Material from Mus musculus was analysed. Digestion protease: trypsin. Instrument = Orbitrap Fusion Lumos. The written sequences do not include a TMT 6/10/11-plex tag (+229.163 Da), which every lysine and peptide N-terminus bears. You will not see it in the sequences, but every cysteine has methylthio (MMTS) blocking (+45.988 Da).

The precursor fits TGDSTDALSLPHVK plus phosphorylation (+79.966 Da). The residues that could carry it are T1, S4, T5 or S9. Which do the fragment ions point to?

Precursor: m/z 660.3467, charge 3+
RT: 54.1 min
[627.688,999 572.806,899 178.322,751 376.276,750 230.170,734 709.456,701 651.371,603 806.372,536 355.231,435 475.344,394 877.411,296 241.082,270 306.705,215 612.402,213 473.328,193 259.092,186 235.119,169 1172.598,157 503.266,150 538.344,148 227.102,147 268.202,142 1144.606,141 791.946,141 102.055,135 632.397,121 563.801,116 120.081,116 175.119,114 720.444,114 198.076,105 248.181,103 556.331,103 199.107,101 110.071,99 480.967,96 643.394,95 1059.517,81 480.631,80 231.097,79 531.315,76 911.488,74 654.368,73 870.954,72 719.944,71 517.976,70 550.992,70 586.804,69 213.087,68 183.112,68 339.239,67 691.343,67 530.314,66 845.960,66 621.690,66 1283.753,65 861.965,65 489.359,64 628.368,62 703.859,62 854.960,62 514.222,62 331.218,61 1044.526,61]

site: S9 | peptide: TGDSTDALS(ph)LPHVK. Modification at S9 explains b5 at 691.343, b6 at 806.372 and b7 at 877.411; modification at T5 does not. The evidence from b5 at 691.343, b6 at 806.372 and b7 at 877.411 fits S9 and not S4. Fits S9, not T1: b3 at 503.266, b6 at 806.372 and b7 at 877.411.

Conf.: 99%
Peak identities: 110.07 imm. H; 230.17 tag ion; 235.12 PH internal; 306.71 y3++; 331.22 b1; 355.23 y4++; 376.28 y1; 475.34 y2; 503.27 b3; 538.34 y8-H3PO4++; 612.40 y3; 627.69 precursor-H3PO4+++; 691.34 b5; 703.86 b12-H3PO4++; 709.46 y4; 806.37 b6; 877.41 b7; 1059.52 b9-H3PO4; 1172.60 b10-H3PO4